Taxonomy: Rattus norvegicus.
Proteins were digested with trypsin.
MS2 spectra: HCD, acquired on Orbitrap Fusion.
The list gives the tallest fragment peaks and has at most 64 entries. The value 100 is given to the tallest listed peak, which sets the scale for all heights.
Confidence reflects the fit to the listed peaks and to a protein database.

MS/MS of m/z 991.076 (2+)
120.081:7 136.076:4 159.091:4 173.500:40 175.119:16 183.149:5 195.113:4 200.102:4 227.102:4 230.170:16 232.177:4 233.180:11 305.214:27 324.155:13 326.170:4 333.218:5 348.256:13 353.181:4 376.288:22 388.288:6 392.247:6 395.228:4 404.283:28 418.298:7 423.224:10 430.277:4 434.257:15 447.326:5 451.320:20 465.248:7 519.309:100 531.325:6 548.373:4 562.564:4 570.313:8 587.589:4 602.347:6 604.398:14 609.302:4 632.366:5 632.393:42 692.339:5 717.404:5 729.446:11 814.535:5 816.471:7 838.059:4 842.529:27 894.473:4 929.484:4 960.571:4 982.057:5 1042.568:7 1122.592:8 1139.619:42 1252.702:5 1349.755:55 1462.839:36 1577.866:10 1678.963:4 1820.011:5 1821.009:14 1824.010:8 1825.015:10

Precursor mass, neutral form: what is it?
In daltons, 1980.137, from (m/z − 1.00728) × 2.

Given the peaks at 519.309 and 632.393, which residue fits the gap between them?
The residue matching the gap of 113.084 is leucine or isoleucine (L/I), residue mass 113.084.

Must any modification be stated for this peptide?
Yes. On the peptide: a TMTpro tag on the N-terminus.

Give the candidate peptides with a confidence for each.
(+304.21)-VDLPLPPEVWTAALR 99%

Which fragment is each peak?
159.091 -> W immonium | 175.119 -> y1+ | 195.113 -> int(PP) | 227.102 -> int(PE) | 305.214 -> whole tag | 324.155 -> int(PPE) | 326.170 -> int(DLP) | 376.288 -> a1+ | 404.283 -> b1+ | 423.224 -> int(PPEV) | 430.277 -> y4+ | 519.309 -> b2+ | 531.325 -> y5+ | 570.313 -> y10++ | 604.398 -> a3+ | 609.302 -> int(PPEVW) | 632.393 -> b3+ | 717.404 -> y6+ | 729.446 -> b4+ | 814.535 -> a5+ | 816.471 -> y7+ | 842.529 -> b5+ | 1042.568 -> y9+ | 1122.592 -> y10-NH3+ | 1139.619 -> y10+ | 1252.702 -> y11+ | 1349.755 -> y12+ | 1462.839 -> y13+ | 1577.866 -> y14+

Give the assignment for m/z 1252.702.
m/z 1252.702 = y11+; the last 11 residues (LPPEVWTAALR), charge 1+.

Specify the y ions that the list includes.
y1, y4, y5, y6, y7, y9, y10, y11, y12, y13 and y14.

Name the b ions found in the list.
b1, b2, b3, b4 and b5.